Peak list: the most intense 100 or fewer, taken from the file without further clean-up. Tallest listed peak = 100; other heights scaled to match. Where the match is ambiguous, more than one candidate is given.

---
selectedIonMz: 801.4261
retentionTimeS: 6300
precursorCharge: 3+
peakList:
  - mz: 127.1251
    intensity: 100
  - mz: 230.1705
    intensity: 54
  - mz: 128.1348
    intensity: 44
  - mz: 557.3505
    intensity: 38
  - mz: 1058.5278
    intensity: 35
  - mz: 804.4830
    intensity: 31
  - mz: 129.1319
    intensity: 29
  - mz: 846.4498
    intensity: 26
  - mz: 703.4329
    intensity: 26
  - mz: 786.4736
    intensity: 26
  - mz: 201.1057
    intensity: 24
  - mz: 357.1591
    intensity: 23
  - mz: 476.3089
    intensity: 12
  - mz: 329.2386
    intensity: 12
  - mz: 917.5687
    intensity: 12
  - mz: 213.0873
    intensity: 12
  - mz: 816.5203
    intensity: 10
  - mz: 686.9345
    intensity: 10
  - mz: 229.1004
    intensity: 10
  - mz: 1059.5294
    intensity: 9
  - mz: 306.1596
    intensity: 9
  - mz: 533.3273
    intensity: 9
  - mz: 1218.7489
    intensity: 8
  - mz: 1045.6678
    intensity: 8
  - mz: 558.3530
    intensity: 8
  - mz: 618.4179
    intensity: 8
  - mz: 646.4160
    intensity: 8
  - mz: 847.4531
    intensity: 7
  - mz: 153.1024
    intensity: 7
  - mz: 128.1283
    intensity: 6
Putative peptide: (tmt)-FVGLGTLPMQAPDLAVQEMR - high, 90%
Mods: a TMT 6/10/11-plex tag on the N-terminus; Elemental formula: C104[13C]4H177N26[15N]O30S2; Calculated mass: 2401.2701 Da; Intensity explained: 84%; Bonds covered: 9 of 19; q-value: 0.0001; From protein: 2-amino-3-carboxymuconate-6-semialdehyde decarboxylase (acmsd, A4QP55); Location: 111-130; Protein's organism: Danio rerio; Precursor neutral mass: 2401.256 Da; Order not fixed by the main ion series: F1-V2, P8-A11, P12-D13, L14-E18, M19-R20
Annotated peaks:
306.1596 → y2+
846.4498 → y7+
1058.5278 → y9+
476.3089 → b2+
533.3273 → b3+
646.4160 → b4+
703.4329 → b5+
804.4830 → b6+
917.5687 → b7+
786.4736 → b6-H2O+
618.4179 → a4+
201.1057 → PM-CO internal
213.0873 → PD internal
229.1004 → PM internal
357.1591 → PMQ internal
230.1705 → whole tag
127.1251 → reporter ion
128.1283 → reporter ion
128.1348 → reporter ion
129.1319 → reporter ion
847.4531 → y7+ M+1
1059.5294 → y9+ M+1

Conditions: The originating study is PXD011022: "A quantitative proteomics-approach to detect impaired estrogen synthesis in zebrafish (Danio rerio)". The origin of the sample is Danio rerio. Conditions of this sample: material: liver; time: 21 days exposure. The peptides come from proteins digested with trypsin. The mass spectrometer used for acquisition was Q Exactive.